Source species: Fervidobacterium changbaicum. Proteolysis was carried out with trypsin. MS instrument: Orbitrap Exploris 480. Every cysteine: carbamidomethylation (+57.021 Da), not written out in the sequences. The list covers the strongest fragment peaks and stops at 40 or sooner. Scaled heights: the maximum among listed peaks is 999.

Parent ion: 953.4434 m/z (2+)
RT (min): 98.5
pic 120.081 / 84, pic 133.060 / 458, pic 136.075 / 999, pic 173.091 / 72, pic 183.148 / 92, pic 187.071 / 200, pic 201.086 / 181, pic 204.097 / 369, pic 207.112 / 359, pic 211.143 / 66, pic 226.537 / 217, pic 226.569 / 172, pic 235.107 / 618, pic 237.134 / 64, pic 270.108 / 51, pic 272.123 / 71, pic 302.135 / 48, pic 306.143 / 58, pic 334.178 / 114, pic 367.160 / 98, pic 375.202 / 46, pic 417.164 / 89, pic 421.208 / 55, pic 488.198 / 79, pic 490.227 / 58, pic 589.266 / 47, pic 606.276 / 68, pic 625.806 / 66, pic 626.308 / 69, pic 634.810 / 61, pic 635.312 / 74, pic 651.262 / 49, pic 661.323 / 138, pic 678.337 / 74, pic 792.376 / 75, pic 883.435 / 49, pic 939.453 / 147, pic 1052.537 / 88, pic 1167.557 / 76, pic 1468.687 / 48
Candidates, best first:
1. YAVSSGINFIDTAEAYAN	0.99
Mods: none | Error: -3.7 ppm | Matched intensity: 75% | Cleavages seen: 12 of 17 | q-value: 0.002 | From protein: Aldo/keto reductase (CBS1_02535, A0ABX5QQV1) | Location: 39-56 | Protein's organism: Fervidobacterium changbaicum | Specificity: one end was not made by the enzyme | Residues the ladder does not order: Y1-A2, S5-I7, T12-E14
Fragment ions:
120.081: F immonium
133.060: y1
136.075: Y immonium
173.091: internal TA
187.071: y2-NH3
201.086: internal AE
204.097: y2
207.112: a2
235.107: b2
272.123: internal AEA
302.135: internal TAE
306.143: internal AYA
334.178: b3
367.160: y3
375.202: internal INF
421.208: b4
490.227: b5-H2O
678.337: b7
792.376: b8
939.453: b9
1052.537: b10
1167.557: b11
1468.687: b14